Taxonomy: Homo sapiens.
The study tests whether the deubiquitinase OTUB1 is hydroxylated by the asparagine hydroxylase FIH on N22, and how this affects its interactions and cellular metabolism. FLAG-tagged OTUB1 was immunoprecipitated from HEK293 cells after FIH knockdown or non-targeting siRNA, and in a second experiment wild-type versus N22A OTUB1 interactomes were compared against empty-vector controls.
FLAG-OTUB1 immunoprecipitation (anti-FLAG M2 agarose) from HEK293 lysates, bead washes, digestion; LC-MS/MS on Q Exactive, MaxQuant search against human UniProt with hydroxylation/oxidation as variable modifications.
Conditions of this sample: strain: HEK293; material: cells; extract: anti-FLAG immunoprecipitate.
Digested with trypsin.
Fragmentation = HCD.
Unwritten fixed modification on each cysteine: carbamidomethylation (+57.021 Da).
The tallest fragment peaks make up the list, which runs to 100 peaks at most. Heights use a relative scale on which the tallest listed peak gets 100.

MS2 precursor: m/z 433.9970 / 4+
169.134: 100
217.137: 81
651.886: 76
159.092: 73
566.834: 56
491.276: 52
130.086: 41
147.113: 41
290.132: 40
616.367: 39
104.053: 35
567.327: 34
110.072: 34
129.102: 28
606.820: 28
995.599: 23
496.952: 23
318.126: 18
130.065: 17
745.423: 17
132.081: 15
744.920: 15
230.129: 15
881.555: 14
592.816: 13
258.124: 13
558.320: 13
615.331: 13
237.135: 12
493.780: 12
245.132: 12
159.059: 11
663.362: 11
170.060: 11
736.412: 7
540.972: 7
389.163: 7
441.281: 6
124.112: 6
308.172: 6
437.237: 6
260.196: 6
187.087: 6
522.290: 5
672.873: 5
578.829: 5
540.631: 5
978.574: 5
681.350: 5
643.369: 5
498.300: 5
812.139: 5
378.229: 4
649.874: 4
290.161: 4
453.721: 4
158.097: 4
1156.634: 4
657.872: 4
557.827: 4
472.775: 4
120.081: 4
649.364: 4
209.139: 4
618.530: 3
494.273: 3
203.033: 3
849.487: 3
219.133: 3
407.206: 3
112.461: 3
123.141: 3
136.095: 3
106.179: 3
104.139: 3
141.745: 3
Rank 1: IMWAVHNGTRPPLIK
Confidence in the match: 0.99
PTMs: none | Elemental formula: C80H129N23O18S | Monoisotopic mass: 1731.9607 Da | Precursor mass error: -1.0 ppm | Matched intensity: 64% | Cleavages seen: 9 of 14 | Protein match: Mitogen-activated protein kinase kinase kinase 7 (MAP3K7, O43318) | Position in protein: 239-253 | Taxon: Homo sapiens | Observed mass: 1731.959 Da | Residues the ladder does not order: G8-L13
Matched peaks: 104.053 = immonium M; 110.072 = immonium H; 129.102 = y1-H2O; 130.086 = y1-NH3; 147.113 = y1; 159.092 = immonium W; 209.139 = internal VH-CO; 217.137 = a2; 230.129 = internal WA-CO; 237.135 = internal VH; 245.132 = b2; 258.124 = internal WA; 260.196 = y2; 290.132 = internal MW-CO; 308.172 = internal AVH; 318.126 = internal MW; 389.163 = internal MWA; 441.281 = y8 2+; 496.952 = y13 3+; 498.300 = y9 2+; 540.631 = y14 3+; 557.827 = y10-H2O 2+; 558.320 = y10-NH3 2+; 566.834 = y10 2+; 616.367 = y11 2+; 643.369 = y12-NH3 2+; 651.886 = y12 2+; 736.412 = y13-NH3 2+; 744.920 = y13 2+; 745.423 = y13 2+ iso1; 881.555 = y8; 978.574 = y9-NH3; 995.599 = y9